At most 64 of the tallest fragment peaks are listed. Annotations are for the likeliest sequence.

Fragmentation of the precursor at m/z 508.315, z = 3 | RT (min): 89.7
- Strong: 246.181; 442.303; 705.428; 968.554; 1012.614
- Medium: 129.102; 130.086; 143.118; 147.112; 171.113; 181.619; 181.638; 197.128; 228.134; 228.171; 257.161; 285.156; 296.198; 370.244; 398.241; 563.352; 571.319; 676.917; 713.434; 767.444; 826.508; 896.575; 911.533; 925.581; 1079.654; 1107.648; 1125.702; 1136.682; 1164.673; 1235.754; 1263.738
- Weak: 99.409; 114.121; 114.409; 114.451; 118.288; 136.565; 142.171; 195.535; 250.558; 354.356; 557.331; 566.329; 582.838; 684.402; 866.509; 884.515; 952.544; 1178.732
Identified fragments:
ion	m/z
y1+	147.11
y2+	246.18
y4+	442.30
y5+	557.33
y6+	713.43
y7+	826.51
y8+	925.58
y9+	1012.61
y10+	1125.70
y10++	563.35
y13++	676.92
y14++	705.43
b2+	171.11
b3+	228.13
b4+	285.16
b5+	398.24
y1-H2O+	129.10
y1-NH3+	130.09
y2-H2O+	228.17
a2+	143.12
a4+	257.16
a5+	370.24
int PV	197.13
int PVV	296.20
Best match: IGGGLISVLRDPVVK - 0.99
Modified residues: none; Molecular formula: C69H123N19O19; Calculated monoisotopic mass: 1521.9243 Da; Matched intensity: 66%; Backbone bonds with an ion: 13 of 14; Source protein: (thale cress) hypothetical protein (At2g40800, A0A178VSL5); Location: 320-334; Taxon: Arabidopsis thaliana; Neutral mass: 1521.923 Da; Residues whose order the peaks leave open: P12-V13

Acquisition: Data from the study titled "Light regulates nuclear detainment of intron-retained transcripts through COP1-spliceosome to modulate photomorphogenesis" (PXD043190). This one is from Arabidopsis thaliana. Recorded for this sample: genotype: DCS3 overexpression (HA tag); treatment: immunoprecipitation bait DCS3 (HA tag). Proteolytic enzyme: trypsin. Which instrument and fragmentation? Orbitrap Fusion and HCD.